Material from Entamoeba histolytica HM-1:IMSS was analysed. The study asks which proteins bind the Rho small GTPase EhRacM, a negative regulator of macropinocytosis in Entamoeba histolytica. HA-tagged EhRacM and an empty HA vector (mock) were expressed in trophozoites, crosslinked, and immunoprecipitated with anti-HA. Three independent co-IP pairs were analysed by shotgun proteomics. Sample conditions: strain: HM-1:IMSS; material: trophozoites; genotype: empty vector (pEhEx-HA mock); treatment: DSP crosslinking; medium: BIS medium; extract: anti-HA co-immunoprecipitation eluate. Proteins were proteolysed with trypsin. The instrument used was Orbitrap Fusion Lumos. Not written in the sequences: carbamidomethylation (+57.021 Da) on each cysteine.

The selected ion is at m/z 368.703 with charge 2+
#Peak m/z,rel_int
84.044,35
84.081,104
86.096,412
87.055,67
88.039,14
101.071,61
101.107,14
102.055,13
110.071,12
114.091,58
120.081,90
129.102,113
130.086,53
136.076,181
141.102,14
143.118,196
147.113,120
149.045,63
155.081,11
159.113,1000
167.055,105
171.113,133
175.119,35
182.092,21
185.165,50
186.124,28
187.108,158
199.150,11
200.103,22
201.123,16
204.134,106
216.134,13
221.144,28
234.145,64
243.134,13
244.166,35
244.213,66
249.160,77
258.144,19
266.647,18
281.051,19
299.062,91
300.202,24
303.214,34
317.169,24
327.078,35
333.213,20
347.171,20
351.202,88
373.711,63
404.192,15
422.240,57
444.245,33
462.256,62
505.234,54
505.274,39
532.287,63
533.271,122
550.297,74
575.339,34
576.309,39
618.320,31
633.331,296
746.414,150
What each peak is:
ion	m/z
Imm-Q-NH3	84.044
Imm-K-NH3	84.081
Imm-Q	101.071
Imm-K	101.107
Imm-F	120.081
y(1)-H2O	129.102
y(1)-NH3	130.086
y(1)	147.113
a(2)	159.113
y(2)-H2O	186.124
b(2)	187.108
y(2)	204.134
int. QAF	347.171
y(3)	351.202
int. QAFG	404.192
y(4)	422.240
a(5)	505.274
b(5)	533.271
y(5)	550.297
Sequence: SVQAFGK
Match confidence: almost certain
Other candidates: none in contention
Monoisotopic mass: 735.3915 Da
Intensity explained: 45%
Cleavages seen: 5 of 6
Protein: Adaptor protein (AP) family protein (EHI_013040, B1N2V8)
Species: Entamoeba histolytica